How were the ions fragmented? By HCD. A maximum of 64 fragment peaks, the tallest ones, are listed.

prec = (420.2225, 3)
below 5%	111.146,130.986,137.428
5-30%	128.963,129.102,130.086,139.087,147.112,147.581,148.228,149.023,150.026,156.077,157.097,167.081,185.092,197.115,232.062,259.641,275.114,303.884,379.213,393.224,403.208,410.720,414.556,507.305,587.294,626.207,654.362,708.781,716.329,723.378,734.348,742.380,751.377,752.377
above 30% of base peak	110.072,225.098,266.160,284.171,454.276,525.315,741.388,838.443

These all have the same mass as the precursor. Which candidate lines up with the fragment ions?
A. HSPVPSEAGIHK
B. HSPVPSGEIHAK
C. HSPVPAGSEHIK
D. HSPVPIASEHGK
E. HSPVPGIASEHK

A; HSPVPSEAGIHK. b and y ions that find a matching peak: 10 for A, 6 for B, 5 for C, 5 for D and 6 for E.

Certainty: confident
Peak annotations:
- b2, 225.098
- H immonium, 110.072
- y7, 741.388
- y5, 525.315
- y2, 284.171
- y4, 454.276
- y2-18, 266.160
- y8, 838.443
- y6, 654.362
- b4-18, 403.208
- internal SP, 185.092
- y1-18, 129.102
- y7-18, 723.378
- b7, 734.348
- internal SP-18, 167.081
- internal SP-28, 157.097
- y1, 147.112
- b6-18, 587.294
- y8-18(2+), 410.720
- b7-18, 716.329
- y1-17, 130.086
- b5(2+), 259.641